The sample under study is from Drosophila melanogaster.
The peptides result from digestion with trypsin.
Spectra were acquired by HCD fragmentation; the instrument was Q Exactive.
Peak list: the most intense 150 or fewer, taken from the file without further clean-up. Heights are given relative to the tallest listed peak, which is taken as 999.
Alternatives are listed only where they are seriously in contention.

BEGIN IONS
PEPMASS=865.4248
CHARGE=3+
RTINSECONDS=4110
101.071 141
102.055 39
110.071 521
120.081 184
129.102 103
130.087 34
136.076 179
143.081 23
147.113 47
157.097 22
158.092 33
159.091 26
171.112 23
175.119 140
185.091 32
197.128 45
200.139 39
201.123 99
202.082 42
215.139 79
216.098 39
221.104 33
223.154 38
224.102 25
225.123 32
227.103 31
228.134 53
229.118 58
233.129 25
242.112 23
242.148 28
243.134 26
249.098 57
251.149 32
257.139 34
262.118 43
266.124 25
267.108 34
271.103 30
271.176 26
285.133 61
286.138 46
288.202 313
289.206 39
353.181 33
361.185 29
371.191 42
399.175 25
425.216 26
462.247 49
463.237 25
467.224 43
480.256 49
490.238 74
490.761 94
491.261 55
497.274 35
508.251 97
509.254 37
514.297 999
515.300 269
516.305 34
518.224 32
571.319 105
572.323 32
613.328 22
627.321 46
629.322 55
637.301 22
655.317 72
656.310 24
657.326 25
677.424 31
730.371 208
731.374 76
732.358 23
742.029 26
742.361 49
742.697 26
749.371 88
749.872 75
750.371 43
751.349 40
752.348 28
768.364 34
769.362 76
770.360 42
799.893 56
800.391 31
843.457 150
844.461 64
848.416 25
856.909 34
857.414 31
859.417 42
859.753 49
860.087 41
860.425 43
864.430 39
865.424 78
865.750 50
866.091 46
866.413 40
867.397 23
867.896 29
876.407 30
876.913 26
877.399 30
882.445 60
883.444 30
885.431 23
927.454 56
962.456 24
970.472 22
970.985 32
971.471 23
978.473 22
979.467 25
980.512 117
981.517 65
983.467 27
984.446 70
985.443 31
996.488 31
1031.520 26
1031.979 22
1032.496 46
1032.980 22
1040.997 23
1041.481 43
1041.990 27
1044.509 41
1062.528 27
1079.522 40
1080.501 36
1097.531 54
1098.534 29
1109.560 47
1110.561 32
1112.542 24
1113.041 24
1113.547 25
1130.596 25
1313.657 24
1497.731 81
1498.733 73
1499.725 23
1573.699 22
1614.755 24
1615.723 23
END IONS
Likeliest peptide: ELQHFNINTPSGFEHITDPELR
How sure: 99%
Other contenders: none in contention
Monoisotopic mass: 2593.2561 Da
Bonds covered: 17 of 21
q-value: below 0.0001
Protein: Transcription factor (stwl, Q24156)
Protein positions: 650-671
Protein's organism: Drosophila melanogaster
Residues the ladder does not order: E1-L2, P10-S11, G12-F13, P19-E20
What each peak is: y4 514.30, immonium H 110.07, y2 288.20, y4 isotope 515.30, y6 730.37, immonium F 120.08, y7 843.46, immonium Q 101.07, y1 175.12, y8 980.51, b4 508.25, y8^2+ 490.76, y13^2+ 749.37, y13 1497.73, a2 215.14, prec^3+ 865.42, b6 769.36, y6 isotope 731.37, y13^2+ isotope 749.87, b4-H2O 490.24, y13 isotope 1498.73, b5 655.32, y8 isotope 981.52, y7 isotope 844.46, int(HF) 285.13, b7 882.45, int(EH-H2O) 249.10, y14^2+ 799.89, y8^2+ isotope 491.26, y5 629.32, b9 1097.53, int(NI) 228.13, y19^3+ isotope 742.36, prec-H2O^3+ isotope 859.75, a4 480.26, y9 1109.56, a5 627.32, int(TPS) 286.14, y13^2+ 2nd isotope 750.37, int(FN) 262.12, int(HITD) 467.22, prec-H2O^3+ 3rd isotope 860.43, b3 371.19, prec-H2O^3+ 859.42, b6 isotope 770.36, prec-H2O^3+ 2nd isotope 860.09, b9-H2O 1079.52, b6-H2O 751.35, int(NI-CO) 200.14, int(NT) 216.10, a1 102.06, y2 isotope 289.21, int(HI-CO) 223.15, b4 isotope 509.25, b9-NH3 1080.50, y4-NH3 497.27, y15^2+ 856.91, int(EH) 267.11, int(HF-CO) 257.14, y4 2nd isotope 516.31, y1-NH3 158.09, b3-H2O 353.18, b2-H2O 225.12, int(PS) 185.09, y9 isotope 1110.56, int(PSGFE) 518.22, int(HI) 251.15, y14^2+ isotope 800.39, int(PE) 227.10, y15^2+ isotope 857.41, b8 996.49, b7 isotope 883.44, b15^2+ 876.41, b9 isotope 1098.53, b15-NH3^2+ 867.90, b6-H2O isotope 752.35, int(LQ) 242.15, b17^2+ 983.47, b2 243.13, y19^3+ 742.03, y2-NH3 271.18, y19^3+ 2nd isotope 742.70, b15^2+ isotope 876.91, y11^2+ 657.33, int(HFN) 399.18, b8-NH3 979.47, int(PSG-H2O) 224.10, y19^2+ 2nd isotope 1113.55, int(QH) 266.12, y11 1313.66, y19^2+ isotope 1113.04, b14 1614.76, y19^2+ 1112.54, y13 2nd isotope 1499.73, int(PSG) 242.11, b18^2+ 1041.00, b15-H2O^2+ 867.40, y17^2+ 970.47, b5-H2O 637.30, b18-H2O^2+ 1031.98, int(PS-CO) 157.10, b8-H2O 978.47